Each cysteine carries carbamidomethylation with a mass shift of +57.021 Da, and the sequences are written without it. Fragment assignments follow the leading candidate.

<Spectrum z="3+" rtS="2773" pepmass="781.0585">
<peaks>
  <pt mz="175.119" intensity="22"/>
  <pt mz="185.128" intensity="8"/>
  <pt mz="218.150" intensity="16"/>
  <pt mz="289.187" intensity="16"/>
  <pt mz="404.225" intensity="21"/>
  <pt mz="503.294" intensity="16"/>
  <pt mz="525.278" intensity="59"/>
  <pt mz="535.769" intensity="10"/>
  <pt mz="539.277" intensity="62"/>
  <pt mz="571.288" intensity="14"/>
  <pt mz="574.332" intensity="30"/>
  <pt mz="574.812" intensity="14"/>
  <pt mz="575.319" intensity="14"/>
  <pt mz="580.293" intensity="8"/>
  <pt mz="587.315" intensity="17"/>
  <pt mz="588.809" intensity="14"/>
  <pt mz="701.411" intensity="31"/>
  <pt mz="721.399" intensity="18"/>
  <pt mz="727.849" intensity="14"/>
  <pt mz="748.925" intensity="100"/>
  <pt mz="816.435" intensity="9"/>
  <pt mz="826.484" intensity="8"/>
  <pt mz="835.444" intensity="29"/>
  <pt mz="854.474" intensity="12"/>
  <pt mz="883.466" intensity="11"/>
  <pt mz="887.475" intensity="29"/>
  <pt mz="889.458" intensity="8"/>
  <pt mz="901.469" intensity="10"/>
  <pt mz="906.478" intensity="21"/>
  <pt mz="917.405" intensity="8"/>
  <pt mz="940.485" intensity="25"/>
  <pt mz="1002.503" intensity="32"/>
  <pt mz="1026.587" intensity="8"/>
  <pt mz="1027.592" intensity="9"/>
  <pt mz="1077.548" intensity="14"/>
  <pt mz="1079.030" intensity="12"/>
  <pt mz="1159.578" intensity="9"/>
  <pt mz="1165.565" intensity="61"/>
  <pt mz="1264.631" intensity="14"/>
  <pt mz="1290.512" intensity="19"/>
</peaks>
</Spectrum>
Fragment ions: 175.119 y1; 701.411 y6; 816.435 y7; 887.475 y8; 1002.503 y9; 1165.565 y10; 1264.631 y11; 1079.030 y19^2+; 185.128 b2; 883.466 b8; 940.485 b9; 1077.548 b10; 539.277 b10^2+; 588.809 b11^2+; 727.849 b13^2+; 1159.578 b11-17; 580.293 b11-17^2+
Suggested sequence: AIDDLRAQGHVYDADGAVWLR
Match confidence: very high
PTMs: none
Calculated monoisotopic mass: 2340.1611 Da
Mass error: -3.2 ppm
Intensity explained: 44%
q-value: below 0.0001
Likely co-fragmented peptide: YLHESDATEEDFANFAVTQR/3 at m/z 781.69, with 404.225 y3; 503.294 y4; 574.332 y5; 721.399 y6; 835.444 y7; 906.478 y8; 917.405 b8; 1290.512 b11

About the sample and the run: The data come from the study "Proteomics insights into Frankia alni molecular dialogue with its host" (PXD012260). In terms of species, the sample is from Frankia alni ACN14a. Sample details: strain: ACN14a. For digestion, trypsin was used. Analysis was carried out on Q Exactive.